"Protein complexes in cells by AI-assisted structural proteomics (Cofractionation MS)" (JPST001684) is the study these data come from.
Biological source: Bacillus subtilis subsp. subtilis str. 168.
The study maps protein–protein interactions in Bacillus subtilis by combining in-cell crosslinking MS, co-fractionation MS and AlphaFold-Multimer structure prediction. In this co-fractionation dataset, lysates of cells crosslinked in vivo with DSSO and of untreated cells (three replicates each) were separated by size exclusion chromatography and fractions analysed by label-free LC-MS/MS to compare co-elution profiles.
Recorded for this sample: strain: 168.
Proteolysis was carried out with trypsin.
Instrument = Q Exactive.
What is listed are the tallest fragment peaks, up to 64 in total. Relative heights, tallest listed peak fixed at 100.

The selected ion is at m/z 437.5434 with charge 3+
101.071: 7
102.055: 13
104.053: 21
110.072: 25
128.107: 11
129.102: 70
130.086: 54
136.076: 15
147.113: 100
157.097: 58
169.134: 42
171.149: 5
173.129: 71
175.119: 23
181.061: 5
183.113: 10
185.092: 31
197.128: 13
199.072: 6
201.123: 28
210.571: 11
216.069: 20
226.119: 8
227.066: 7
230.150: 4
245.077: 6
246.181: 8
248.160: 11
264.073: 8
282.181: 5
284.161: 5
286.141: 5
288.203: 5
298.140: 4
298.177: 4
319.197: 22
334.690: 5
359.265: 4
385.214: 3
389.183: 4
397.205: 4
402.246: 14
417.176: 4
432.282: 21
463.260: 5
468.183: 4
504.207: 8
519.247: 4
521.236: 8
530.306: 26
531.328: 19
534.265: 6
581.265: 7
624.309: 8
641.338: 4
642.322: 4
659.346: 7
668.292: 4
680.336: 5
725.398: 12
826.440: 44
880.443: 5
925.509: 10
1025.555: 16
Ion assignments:
mz,ion
175.119,y1 +R
288.203,y2 +L
402.246,y3 +N
530.306,y4 +Q
659.346,y5 +E
521.236,b4
641.338,y5-18
642.322,y5-17
226.119,b2-18
389.183,b3-18
504.207,b4-17
101.071,imm Q
102.055,imm E
104.053,imm M
136.076,imm Y
Match: DKYNMEQNLR (confidence 90%)
Elemental formula: C54H87N17O19S | Theoretical neutral mass: 1309.6085 Da | Bonds covered: 6 of 9 | Organism: Bacillus subtilis | Order taken from the database: D1-N4